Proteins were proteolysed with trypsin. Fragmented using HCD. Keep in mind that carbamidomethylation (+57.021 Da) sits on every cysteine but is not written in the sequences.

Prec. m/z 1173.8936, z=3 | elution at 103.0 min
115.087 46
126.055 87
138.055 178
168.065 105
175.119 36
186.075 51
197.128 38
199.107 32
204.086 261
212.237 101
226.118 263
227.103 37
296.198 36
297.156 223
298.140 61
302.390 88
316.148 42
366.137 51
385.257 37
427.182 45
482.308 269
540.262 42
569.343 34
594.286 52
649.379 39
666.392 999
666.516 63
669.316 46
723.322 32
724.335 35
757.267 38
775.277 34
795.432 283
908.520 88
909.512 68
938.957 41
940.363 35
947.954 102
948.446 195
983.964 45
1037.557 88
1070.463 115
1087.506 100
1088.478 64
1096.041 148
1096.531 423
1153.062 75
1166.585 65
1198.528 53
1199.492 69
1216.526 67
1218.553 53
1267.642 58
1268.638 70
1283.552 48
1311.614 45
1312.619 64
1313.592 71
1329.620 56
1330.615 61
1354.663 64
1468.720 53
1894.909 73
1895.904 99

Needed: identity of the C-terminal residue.
The residue is arginine (R).

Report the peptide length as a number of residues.
32 residues in total.

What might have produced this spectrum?
QISIDESENAELPQAPEAENSTEELEPSPPLR (0.99)

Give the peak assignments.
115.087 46 ?
126.055 87 ?
138.055 178 ?
168.065 105 ?
175.119 36 y1
186.075 51 ?
197.128 38 ?
199.107 32 internal PE-CO
204.086 261 ?
212.237 101 ?
226.118 263 internal PQ
227.103 37 internal PE
296.198 36 ?
297.156 223 internal PQA
298.140 61 internal APE
302.390 88 ?
316.148 42 internal SID
366.137 51 ?
385.257 37 y3
427.182 45 internal PEAE
482.308 269 y4
540.262 42 b5-NH3
569.343 34 y5
594.286 52 internal PQAPEA
649.379 39 y6-NH3
666.392 999 y6
666.516 63 ?
669.316 46 b6-NH3
723.322 32 ?
724.335 35 ?
757.267 38 ?
775.277 34 ?
795.432 283 y7
908.520 88 y8
909.512 68 y8 13C
938.957 41 y17-H2O++
940.363 35 ?
947.954 102 y17++
948.446 195 y17++ 13C
983.964 45 ?
1037.557 88 y9
1070.463 115 b10-NH3
1087.506 100 b10
1088.478 64 ?
1096.041 148 y20++
1096.531 423 ?
1153.062 75 ?
1166.585 65 y10
1198.528 53 b11-H2O
1199.492 69 b11-NH3
1216.526 67 b11
1218.553 53 ?
1267.642 58 y11
1268.638 70 y11 13C
1283.552 48 ?
1311.614 45 b12-H2O
1312.619 64 b12-NH3
1313.592 71 ?
1329.620 56 b12
1330.615 61 b12 13C
1354.663 64 y12
1468.720 53 y13
1894.909 73 y17
1895.904 99 y17 13C

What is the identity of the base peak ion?
Assignment for m/z 666.392: y6, i.e. the last 6 residues (PSPPLR), charge 1+.

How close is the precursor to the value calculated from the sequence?
theoretical_mz=1173.8918; error=+1.5 ppm.

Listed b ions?
b10, b11 and b12.

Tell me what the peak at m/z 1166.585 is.
m/z 1166.585 is y10: the last 10 residues (EELEPSPPLR), charge 1+.